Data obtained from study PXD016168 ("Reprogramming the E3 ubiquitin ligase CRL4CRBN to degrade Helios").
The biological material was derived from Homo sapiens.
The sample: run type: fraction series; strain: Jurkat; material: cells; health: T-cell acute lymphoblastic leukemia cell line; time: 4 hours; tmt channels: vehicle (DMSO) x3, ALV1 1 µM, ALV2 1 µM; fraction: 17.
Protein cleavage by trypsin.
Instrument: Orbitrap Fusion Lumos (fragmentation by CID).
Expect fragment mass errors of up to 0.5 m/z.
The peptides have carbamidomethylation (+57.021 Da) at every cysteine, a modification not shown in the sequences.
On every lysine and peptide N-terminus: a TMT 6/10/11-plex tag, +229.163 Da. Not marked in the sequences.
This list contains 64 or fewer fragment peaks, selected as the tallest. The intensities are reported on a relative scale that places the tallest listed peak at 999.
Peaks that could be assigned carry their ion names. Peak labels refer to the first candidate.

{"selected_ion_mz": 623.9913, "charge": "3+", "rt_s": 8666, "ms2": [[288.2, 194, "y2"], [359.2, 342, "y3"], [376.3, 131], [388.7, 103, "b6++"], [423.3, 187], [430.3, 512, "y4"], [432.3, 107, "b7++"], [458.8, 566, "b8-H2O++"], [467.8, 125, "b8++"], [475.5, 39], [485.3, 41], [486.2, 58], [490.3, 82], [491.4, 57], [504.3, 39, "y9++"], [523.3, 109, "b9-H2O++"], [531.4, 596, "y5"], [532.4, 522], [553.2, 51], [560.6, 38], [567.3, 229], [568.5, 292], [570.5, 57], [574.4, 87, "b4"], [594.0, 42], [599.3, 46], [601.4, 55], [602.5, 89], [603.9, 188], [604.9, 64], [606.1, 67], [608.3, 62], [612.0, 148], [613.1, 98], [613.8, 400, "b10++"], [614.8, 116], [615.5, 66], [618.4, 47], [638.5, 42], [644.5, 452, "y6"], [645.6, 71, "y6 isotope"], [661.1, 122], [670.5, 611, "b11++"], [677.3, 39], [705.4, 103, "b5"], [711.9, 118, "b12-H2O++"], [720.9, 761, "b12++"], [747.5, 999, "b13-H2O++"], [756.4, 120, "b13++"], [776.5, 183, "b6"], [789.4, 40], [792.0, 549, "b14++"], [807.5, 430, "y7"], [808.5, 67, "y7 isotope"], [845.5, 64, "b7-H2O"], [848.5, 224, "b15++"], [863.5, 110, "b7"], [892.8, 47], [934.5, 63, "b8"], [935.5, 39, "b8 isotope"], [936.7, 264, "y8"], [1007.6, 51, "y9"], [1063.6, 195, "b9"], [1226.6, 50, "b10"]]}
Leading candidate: ASGEMASAQ(+0.98)YITAALR - 99%
Modified residues: deamidation on Q9
Chemical formula: C77[13C]4H133N20[15N]O27S
Calculated mass: 1868.9505 Da
Explained intensity: 73%
Source protein: Ubiquitin carboxyl-terminal hydrolase 14 (USP14, P54578)
Location: 142-157
Protein's organism: Homo sapiens
Observed mass: 1868.952 Da
Stretches of unproven order: A1-E4